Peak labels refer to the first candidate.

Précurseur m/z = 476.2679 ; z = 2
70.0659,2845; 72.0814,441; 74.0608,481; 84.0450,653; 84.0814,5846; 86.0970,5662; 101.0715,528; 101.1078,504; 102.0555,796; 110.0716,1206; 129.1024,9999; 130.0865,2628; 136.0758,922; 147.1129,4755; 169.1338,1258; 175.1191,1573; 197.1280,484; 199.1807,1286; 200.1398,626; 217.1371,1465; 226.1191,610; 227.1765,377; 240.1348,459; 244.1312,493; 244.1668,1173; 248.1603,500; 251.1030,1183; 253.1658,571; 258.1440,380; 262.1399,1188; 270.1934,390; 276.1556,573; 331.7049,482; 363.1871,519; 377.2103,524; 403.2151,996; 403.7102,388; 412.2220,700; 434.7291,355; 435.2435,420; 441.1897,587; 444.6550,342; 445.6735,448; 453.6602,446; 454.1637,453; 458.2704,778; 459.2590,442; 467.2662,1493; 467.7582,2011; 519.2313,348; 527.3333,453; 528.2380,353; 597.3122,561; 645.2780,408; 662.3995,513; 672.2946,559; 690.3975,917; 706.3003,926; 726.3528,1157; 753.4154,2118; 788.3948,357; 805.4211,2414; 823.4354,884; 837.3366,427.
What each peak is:
y1	147.11
y2	262.14
y6	823.44
y6 2+	412.22
b4	527.33
b5	690.40
b6	805.42
b6 2+	403.22
y1-H2O	129.10
y1-NH3	130.09
y2-H2O	244.13
y6-NH3 2+	403.71
b6-NH3	788.39
a1	101.11
a5	662.40
parent-H2O 2+	467.27
parent-NH3 2+	467.76
immonium E-H2O	84.05
immonium K-NH3	84.08
immonium L/I	86.10
immonium E	102.06
immonium Y	136.08
Proposed peptide: KRELYDK (95%)
Mods: none
Calculated monoisotopic mass: 950.5185 Da
Mass error: +2.9 ppm
Share of listed intensity explained: 59%
Cleavages seen: 4 of 6
From protein: DnaJ homolog subfamily A member 1 (DNAJA1, P31689)
Position in protein: 60-66
Species: Homo sapiens
Measured neutral mass: 950.521 Da
Stretches of unproven order: R2-L4

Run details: In terms of species, the sample is from Homo sapiens. Conditions of this sample: material: anti-Flag immunoprecipitate from whole-cell lysate; extract: Flag affinity pull-down, SDS-PAGE gel bands. Protease used: trypsin. The spectra come from Q Exactive HF, and fragmentation was by HCD.